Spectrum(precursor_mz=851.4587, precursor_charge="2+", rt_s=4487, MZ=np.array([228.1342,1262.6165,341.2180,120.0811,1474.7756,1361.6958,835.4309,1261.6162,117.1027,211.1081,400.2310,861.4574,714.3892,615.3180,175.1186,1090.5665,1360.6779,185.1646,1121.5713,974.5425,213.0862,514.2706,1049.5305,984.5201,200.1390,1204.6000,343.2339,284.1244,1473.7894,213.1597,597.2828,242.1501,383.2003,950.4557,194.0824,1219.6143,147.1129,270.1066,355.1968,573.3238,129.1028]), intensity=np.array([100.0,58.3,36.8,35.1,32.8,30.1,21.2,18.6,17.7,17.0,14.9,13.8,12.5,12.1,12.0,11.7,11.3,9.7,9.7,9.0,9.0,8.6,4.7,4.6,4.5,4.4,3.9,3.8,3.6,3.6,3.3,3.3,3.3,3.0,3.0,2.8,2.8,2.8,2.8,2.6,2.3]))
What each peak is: 175.1186 y1 +R, 400.2310 y3 +PQ, 514.2706 y4 +N, 615.3180 y5 +T, 714.3892 y6 +V, 861.4574 y7 +F, 974.5425 y8 +L, 1204.6000 y10 +DD, 1261.6162 y11 +G, 1360.6779 y12 +V, 228.1342 b2 +VQ, 341.2180 b3 +L, 383.2003 y3-NH3, 211.1081 b2-NH3, 200.1390 a2, 185.1646 LV-CO internal, 213.1597 LV internal, 242.1501 QL internal, 120.0811 immonium F, 1262.6165 y11 13C
Possible sequences:
1) VQLVGDDLFVTNPQR via the M+1 peak, high
Molecular formula: C75H121N21O24
Theoretical neutral mass: 1699.8893 Da
Explained intensity: 69%
Neutral mass: 1700.903 Da (M+1 peak)

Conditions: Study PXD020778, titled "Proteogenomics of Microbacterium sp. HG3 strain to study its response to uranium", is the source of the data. Taxonomy: Microbacterium sp. The sample: strain: HG3. Proteolysis: trypsin. Data were collected on Q Exactive HF.